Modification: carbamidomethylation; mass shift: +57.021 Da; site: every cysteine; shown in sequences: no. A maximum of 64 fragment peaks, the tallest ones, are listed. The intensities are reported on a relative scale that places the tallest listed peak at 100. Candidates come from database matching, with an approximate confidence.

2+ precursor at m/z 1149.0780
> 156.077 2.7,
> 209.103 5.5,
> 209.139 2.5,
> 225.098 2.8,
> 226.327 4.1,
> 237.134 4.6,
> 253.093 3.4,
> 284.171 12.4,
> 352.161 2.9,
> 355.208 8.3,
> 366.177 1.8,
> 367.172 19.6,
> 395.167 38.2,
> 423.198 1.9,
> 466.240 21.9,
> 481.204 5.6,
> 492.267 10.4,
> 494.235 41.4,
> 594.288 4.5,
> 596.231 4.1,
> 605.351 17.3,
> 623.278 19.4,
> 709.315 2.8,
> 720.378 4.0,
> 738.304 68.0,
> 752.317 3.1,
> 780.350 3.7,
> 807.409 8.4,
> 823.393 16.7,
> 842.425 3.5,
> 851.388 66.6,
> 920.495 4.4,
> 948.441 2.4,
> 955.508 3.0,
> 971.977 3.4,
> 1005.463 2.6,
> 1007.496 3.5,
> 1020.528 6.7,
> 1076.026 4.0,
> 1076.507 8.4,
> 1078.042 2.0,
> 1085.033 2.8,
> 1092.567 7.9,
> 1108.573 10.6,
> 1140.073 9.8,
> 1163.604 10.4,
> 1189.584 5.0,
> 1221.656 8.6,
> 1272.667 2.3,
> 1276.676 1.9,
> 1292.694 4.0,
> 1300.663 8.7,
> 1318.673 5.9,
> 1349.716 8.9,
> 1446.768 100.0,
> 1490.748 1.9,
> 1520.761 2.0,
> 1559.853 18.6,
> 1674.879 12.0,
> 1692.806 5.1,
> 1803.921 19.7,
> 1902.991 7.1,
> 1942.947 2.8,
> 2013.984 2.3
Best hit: AADHVEDLPGALSTLSDLHAHK
Confidence in the match: very strong, 99%
Runners-up: nothing close
Mods: none; Intensity explained: 90%; Bonds covered: 19 of 21; Precursor neutral mass: 2296.141 Da; Order taken from the database: S13-T14
Fragment assignments:
284.17 y2
355.21 y3
492.27 y4
605.35 y5
720.38 y6
807.41 y7
920.50 y8
1108.57 y10
1221.66 y11
1292.69 y12
1349.72 y13
1446.77 y14
1559.85 y15
1674.88 y16
1803.92 y17
1902.99 y18
1020.53 y19++
1078.04 y20++
395.17 b4
494.24 b5
623.28 b6
738.30 b7
851.39 b8
948.44 b9
1005.46 b10
1076.51 b11
1189.58 b12
1490.75 b15
1692.81 b17
1942.95 b19
971.98 b19++
2013.98 b20
1007.50 b20++
1076.03 b21++
367.17 a4
466.24 a5
823.39 a8
1140.07 precursor-H2O++
209.10 int. HA
209.14 int. HV-CO
225.10 int. DH-CO
237.13 int. HV
253.09 int. DH
352.16 int. DHV
366.18 int. HVE
423.20 int. ADHV
481.20 int. DHVE

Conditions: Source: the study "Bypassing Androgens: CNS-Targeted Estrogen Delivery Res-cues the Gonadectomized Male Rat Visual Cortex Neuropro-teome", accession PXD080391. Organism: Rattus norvegicus. Visual cortex homogenized in 8 M urea, reduced, alkylated, trypsin digested, C18 cleanup; nanoLC on PepMap Neo C18 with Orbitrap Exploris 480, positive mode, DDA (90 min gradient) and DIA (60 min, variable 8 m/z windows). Sample details: strain: Brown Norway; material: visual cortex. Digestion enzyme: trypsin. MS used: Orbitrap Exploris 480.